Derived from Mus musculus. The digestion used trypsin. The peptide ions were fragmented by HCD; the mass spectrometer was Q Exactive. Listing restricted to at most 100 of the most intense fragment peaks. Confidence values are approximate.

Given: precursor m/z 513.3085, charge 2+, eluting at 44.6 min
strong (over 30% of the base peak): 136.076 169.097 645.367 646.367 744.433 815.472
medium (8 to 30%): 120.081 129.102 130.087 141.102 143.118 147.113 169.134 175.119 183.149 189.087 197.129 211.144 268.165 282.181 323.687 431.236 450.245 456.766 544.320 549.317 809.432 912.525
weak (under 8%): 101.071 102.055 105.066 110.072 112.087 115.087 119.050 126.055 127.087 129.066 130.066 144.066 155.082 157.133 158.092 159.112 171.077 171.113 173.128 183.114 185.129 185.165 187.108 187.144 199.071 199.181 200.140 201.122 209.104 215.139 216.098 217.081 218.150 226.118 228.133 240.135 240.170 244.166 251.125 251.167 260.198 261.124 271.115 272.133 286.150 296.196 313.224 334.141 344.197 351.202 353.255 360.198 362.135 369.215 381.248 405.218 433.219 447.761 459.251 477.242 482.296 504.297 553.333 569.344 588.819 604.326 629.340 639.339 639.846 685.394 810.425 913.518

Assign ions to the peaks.
- 175.119: y1
- 360.198: y3
- 431.236: y4
- 544.320: y5
- 645.367: y6
- 744.433: y7
- 815.472: y8
- 912.525: y9
- 456.766: y9^2
- 211.144: b2
- 282.181: b3
- 381.248: b4
- 482.296: b5
- 158.092: y1-NH3
- 272.133: y2-NH3
- 447.761: y9-H2O^2
- 183.149: a2
- 353.255: a4
- 268.165: internal PAV
- 369.215: internal PAVT
- 553.333: internal PAVTLA
- 112.087: imm(R-NH3)

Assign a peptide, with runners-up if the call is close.
LPAVTLAANR (prob. 99%)

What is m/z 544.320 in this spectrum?
Identity of m/z 544.320: y5 - the last 5 residues (LAANR), charge 1+.

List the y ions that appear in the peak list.
y1, y3, y4, y5, y6, y7, y8 and y9.